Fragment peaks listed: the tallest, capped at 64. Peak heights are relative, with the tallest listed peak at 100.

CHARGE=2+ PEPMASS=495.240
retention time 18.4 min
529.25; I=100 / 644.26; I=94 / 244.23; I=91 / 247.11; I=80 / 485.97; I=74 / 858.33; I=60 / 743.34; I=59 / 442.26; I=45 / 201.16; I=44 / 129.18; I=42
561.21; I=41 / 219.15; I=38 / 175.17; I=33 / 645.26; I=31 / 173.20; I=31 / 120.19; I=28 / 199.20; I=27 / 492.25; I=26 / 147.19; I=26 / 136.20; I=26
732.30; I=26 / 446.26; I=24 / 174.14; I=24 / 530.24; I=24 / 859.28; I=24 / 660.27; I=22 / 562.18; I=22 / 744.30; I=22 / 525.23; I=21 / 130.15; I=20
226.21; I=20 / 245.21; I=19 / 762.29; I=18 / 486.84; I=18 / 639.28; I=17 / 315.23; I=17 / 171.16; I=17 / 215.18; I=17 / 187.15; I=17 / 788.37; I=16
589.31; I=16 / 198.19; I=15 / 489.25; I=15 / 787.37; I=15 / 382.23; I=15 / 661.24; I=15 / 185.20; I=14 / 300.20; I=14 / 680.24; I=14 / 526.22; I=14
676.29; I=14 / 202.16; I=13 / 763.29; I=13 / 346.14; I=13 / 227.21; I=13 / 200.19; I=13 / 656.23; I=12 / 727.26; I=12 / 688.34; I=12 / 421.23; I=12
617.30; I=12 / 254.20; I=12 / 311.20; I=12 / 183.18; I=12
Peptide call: MDVDSPLGR - 0.99
PTMs: none
Elemental formula: C40H68N12O15S
Theoretical neutral mass: 988.4648 Da
Explained intensity: 39%
Bond coverage: 6 of 8
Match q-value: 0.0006
Measured neutral mass: 988.465 Da
Residues the ladder does not order: P6-G8
Peaks accounted for: {"y5": 529.25, "y6": 644.26, "b2": 247.11, "p-H2O 2+": 485.97, "y8": 858.33, "y7": 743.34, "y4": 442.26, "a2": 219.15, "y1": 175.17, "y5 M+1": 530.24, "y8 M+1": 859.28, "y7 M+1": 744.30, "b3": 346.14}

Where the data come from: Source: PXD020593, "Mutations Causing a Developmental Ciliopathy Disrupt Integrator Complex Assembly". Species listed for the study: Drosophila melanogaster and Homo sapiens. The peptides come from proteins digested with trypsin. Analysis was carried out on Orbitrap Fusion. Fragment m/z values are accurate only to about 0.5.